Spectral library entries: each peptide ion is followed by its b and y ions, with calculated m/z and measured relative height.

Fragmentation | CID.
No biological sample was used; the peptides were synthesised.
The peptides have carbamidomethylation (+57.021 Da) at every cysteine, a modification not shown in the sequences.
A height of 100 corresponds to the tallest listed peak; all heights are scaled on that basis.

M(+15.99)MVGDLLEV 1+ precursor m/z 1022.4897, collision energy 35
905.411 | 100 "b8"; 776.368 | 74 "b7"; 663.284 | 26 "b6"
645.345 | 25 "y6"; 744.414 | 19 "y7"; 550.200 | 13 "b5"
378.152 | 3 "b3"; 435.173 | 2 "b4"

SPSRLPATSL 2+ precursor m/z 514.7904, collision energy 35
449.243 | 100 "b9^2"; 810.447 | 67 "b8"; 488.271 | 64 "y5"
541.309 | 62 "b5"; 219.134 | 36 "y2"; 709.399 | 36 "b7"
405.727 | 23 "b8^2"; 428.225 | 17 "b4"; 320.182 | 13 "y3"
471.274 | 13 "y9^2"; 422.748 | 11 "y8^2"; 601.356 | 11 "y6"
897.479 | 11 "b9"; 844.489 | 9 "y8"; 638.362 | 5 "b6"
355.203 | 4 "b7^2"; 185.092 | 3 "b2"; 757.457 | 3 "y7"
391.219 | 2 "y4"

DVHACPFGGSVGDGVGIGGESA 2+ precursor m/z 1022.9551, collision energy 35
1455.632 | 100 "b15"; 1625.738 | 62 "b17"; 934.915 | 60 "b20^2"
918.416 | 58 "y11"; 1127.494 | 47 "b11"; 590.278 | 46 "y7"
1299.542 | 37 "b13"; 827.350 | 31 "b7"; 978.431 | 27 "b21^2"
1218.560 | 26 "y15"; 746.368 | 22 "y9"; 583.229 | 21 "b5"
1462.681 | 20 "y17"; 420.173 | 16 "y5"; 1184.515 | 14 "b12"
861.395 | 12 "y10"; 1512.654 | 12 "b16"; 813.372 | 11 "b17^2"
884.372 | 11 "b8"; 941.393 | 11 "b9"; 841.883 | 10 "b18^2"
1356.564 | 9 "b14"; 1104.517 | 8 "y13"; 1161.538 | 8 "y14"
870.394 | 7 "b19^2"; 965.442 | 7 "y21^2"; 1682.759 | 7 "b18"
533.257 | 6 "y6"; 689.346 | 6 "y8"; 728.320 | 6 "b15^2"
1028.425 | 5 "b10"; 423.199 | 4 "b4"; 756.830 | 4 "b16^2"
915.907 | 4 "y20^2"; 352.162 | 3 "b3"; 1622.712 | 2 "y18"
1739.781 | 2 "b19"; 1365.628 | 1 "y16"; 1693.749 | 1 "y19"

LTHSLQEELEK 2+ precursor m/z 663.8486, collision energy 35
556.783 | 100 "y9^2"; 975.499 | 44 "y8"; 607.307 | 25 "y10^2"
888.467 | 19 "y7"; 775.383 | 15 "y6"; 647.325 | 11 "y5"
352.198 | 8 "b3"; 1112.558 | 8 "y9"; 389.239 | 7 "y3"
518.282 | 7 "y4"; 1180.584 | 7 "b10"; 590.796 | 6 "b10^2"
938.458 | 6 "b8"; 439.230 | 5 "b4"; 1051.542 | 5 "b9"
552.314 | 4 "b5"; 809.415 | 4 "b7"; 276.155 | 3 "y2"
680.373 | 3 "b6"

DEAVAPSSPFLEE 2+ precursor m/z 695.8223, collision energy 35
905.425 | 100 "y8"; 976.462 | 63 "y9"; 486.219 | 48 "b5"
415.182 | 26 "b4"; 316.114 | 19 "b3"; 634.308 | 10 "y5"
1114.542 | 10 "b11"; 1243.584 | 10 "b12"; 245.077 | 8 "b2"
757.336 | 8 "b8"; 670.304 | 7 "b7"; 721.340 | 7 "y6"
1001.457 | 4 "b10"; 277.103 | 3 "y2"; 583.272 | 3 "b6"
808.372 | 3 "y7"; 390.187 | 2 "y3"; 537.255 | 2 "y4"
1075.531 | 2 "y10"

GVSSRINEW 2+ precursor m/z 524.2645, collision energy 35
843.432 | 100 "b8"; 205.097 | 46 "y1"; 891.432 | 45 "y7"
446.220 | 37 "y7^2"; 714.389 | 37 "b7"; 600.346 | 36 "b6"
487.262 | 25 "b5"; 448.183 | 20 "y3"; 561.267 | 12 "y4"
334.140 | 11 "y2"; 804.400 | 11 "y6"; 244.129 | 9 "b3"
422.220 | 7 "b8^2"; 157.097 | 5 "b2"; 495.754 | 4 "y8^2"
717.368 | 4 "y5"; 331.161 | 1 "b4"; 402.704 | 1 "y6^2"

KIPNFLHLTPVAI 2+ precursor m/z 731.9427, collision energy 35
666.395 | 100 "b12^2"; 630.877 | 66 "b11^2"; 1064.625 | 62 "b9"
1221.699 | 59 "y11"; 713.434 | 55 "b6"; 399.260 | 31 "y4"
600.350 | 27 "b5"; 611.353 | 26 "y11^2"; 667.895 | 20 "y12^2"
963.577 | 19 "b8"; 863.535 | 17 "y8"; 500.308 | 13 "y5"
750.451 | 10 "y7"; 850.493 | 10 "b7"; 242.186 | 7 "b2"
532.816 | 7 "b9^2"; 581.343 | 7 "b10^2"; 613.392 | 6 "y6"
1010.603 | 6 "y9"; 1334.783 | 4 "y12"; 357.221 | 3 "b6^2"
562.827 | 3 "y10^2"; 453.282 | 2 "b4"; 482.292 | 2 "b8^2"
1124.646 | 2 "y10"; 1260.746 | 2 "b11"; 302.207 | 1 "y3"
339.239 | 1 "b3"

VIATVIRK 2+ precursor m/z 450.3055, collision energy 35
687.451 | 100 "y6"; 344.229 | 54 "y6^2"; 213.160 | 29 "b2"
616.414 | 26 "y5"; 400.771 | 22 "y7^2"; 416.298 | 18 "y3"
515.366 | 16 "y4"; 753.498 | 10 "b7"; 284.197 | 7 "b3"
385.245 | 6 "b4"; 147.113 | 5 "y1"; 303.214 | 4 "y2"
377.253 | 3 "b7^2"; 258.187 | 2 "y4^2"; 484.313 | 2 "b5"
800.535 | 1 "y7"

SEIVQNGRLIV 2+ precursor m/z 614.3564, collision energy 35
555.817 | 100 "b10^2"; 499.275 | 48 "b9^2"; 997.543 | 27 "b9"
500.355 | 12 "y4"; 506.319 | 10 "y9^2"; 557.377 | 8 "y5"
799.478 | 8 "y7"; 671.420 | 7 "y6"; 442.733 | 6 "b8^2"
884.458 | 6 "b8"; 330.166 | 5 "b3"; 429.234 | 5 "b4"
898.547 | 4 "y8"; 217.082 | 3 "b2"; 231.170 | 2 "y2"
449.777 | 2 "y8^2"; 1011.631 | 2 "y9"; 1110.627 | 2 "b10"
344.254 | 1 "y3"

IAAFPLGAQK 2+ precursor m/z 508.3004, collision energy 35
613.367 | 100 "y6"; 831.472 | 65 "y8"; 403.234 | 35 "b4"
760.435 | 27 "y7"; 185.128 | 24 "b2"; 256.166 | 22 "b3"
451.758 | 10 "y9^2"; 416.240 | 9 "y8^2"; 902.509 | 8 "y9"
307.187 | 6 "y6^2"; 869.488 | 6 "b9"; 380.721 | 2 "y7^2"
500.287 | 2 "b5"; 516.314 | 2 "y5"; 741.429 | 1 "b8"

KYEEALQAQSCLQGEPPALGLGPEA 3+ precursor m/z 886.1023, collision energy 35
868.401 | 100 "b15^2"; 1142.568 | 62 "b21^2"; 921.504 | 58 "y10"
1171.078 | 50 "b22^2"; 1057.515 | 30 "b19^2"; 862.430 | 25 "b7"
734.372 | 16 "b6"; 775.369 | 16 "b13^2"; 1086.026 | 13 "b20^2"
543.277 | 11 "y6"; 1107.568 | 11 "y12"; 1000.973 | 10 "b18^2"
1061.526 | 10 "b9"; 373.172 | 9 "y4"; 933.468 | 9 "b8"
656.361 | 8 "y7"; 711.340 | 8 "b12^2"; 803.880 | 8 "b14^2"
1235.627 | 8 "y13"; 824.451 | 7 "y9"; 316.150 | 6 "y3"
621.288 | 5 "b5"; 1050.547 | 5 "y11"; 486.256 | 4 "y5"
531.267 | 4 "b9^2"; 727.398 | 4 "y8"; 1595.773 | 4 "y16"
916.928 | 3 "b16^2"; 467.237 | 2 "b8^2"; 550.251 | 2 "b4"
574.783 | 2 "b10^2"; 654.798 | 2 "b11^2"; 965.454 | 2 "b17^2"
1148.558 | 2 "b10"; 1219.605 | 2 "b23^2"; 311.148 | 1 "b5^2"
421.208 | 1 "b3"; 1284.126 | 1 "b24^2"; 1421.673 | 1 "b12"
1735.796 | 1 "b15"

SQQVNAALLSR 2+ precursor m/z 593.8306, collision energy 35
971.563 | 100 "y9"; 744.436 | 96 "y7"; 843.505 | 62 "y8"
375.235 | 52 "y3"; 488.319 | 45 "y4"; 262.151 | 44 "y2"
559.356 | 44 "y5"; 925.510 | 44 "b9"; 443.225 | 35 "b4"
216.098 | 31 "b2"; 486.285 | 27 "y9^2"; 344.156 | 26 "b3"
630.393 | 25 "y6"; 812.426 | 25 "b8"; 628.305 | 18 "b6"
699.342 | 17 "b7"; 1012.542 | 11 "b10"; 557.268 | 9 "b5"
175.119 | 4 "y1"; 550.315 | 4 "y10^2"

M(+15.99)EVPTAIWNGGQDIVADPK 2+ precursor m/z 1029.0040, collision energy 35
841.431 | 100 "y16^2"; 1299.633 | 99 "y12"; 1681.854 | 84 "y16"
1813.843 | 45 "b17"; 758.375 | 42 "b7"; 1113.553 | 36 "y11"
1412.717 | 34 "y13"; 999.511 | 27 "y10"; 1300.599 | 26 "b12"
376.154 | 22 "b3"; 890.965 | 19 "y17^2"; 944.455 | 18 "b8"
529.298 | 11 "y5"; 1483.754 | 11 "y14"; 1528.710 | 11 "b14"
645.291 | 10 "b6"; 1627.778 | 10 "b15"; 1058.498 | 9 "b9"
1698.816 | 8 "b16"; 430.230 | 7 "y4"; 757.409 | 7 "y7"
942.489 | 7 "y9"; 642.382 | 6 "y6"; 1115.519 | 4 "b10"
359.193 | 3 "y3"; 574.254 | 3 "b5"; 885.468 | 3 "y8"
1415.626 | 3 "b13"; 1584.802 | 3 "y15"; 792.904 | 2 "y15^2"
955.486 | 2 "y18^2"; 1780.923 | 2 "y17"; 500.259 | 1 "y10^2"
742.381 | 1 "y14^2"; 1172.541 | 1 "b11"; 1909.965 | 1 "y18"

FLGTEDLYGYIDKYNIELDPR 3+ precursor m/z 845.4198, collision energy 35
1137.550 | 100 "y19^2"; 1132.044 | 91 "b19^2"; 272.172 | 25 "y2"
1058.515 | 13 "y17^2"; 953.467 | 12 "b16^2"; 993.994 | 12 "y16^2"
798.407 | 10 "y13^2"; 629.325 | 9 "y5"; 879.938 | 9 "y14^2"
1017.988 | 8 "b17^2"; 1109.039 | 8 "y18^2"; 742.409 | 6 "y6"
896.925 | 6 "b15^2"; 936.481 | 6 "y15^2"; 939.446 | 5 "b8"
1074.530 | 5 "b18^2"; 856.452 | 4 "y7"; 758.372 | 3 "b13^2"
1159.531 | 3 "b10"; 1194.092 | 3 "y20^2"; 261.160 | 2 "b2"
500.283 | 2 "y4"; 631.822 | 2 "y10^2"; 688.364 | 2 "y11^2"
769.896 | 2 "y12^2"; 776.383 | 2 "b7"; 1019.516 | 2 "y8"
1272.615 | 2 "b11"; 663.298 | 1 "b6"; 996.467 | 1 "b9"
1387.642 | 1 "b12"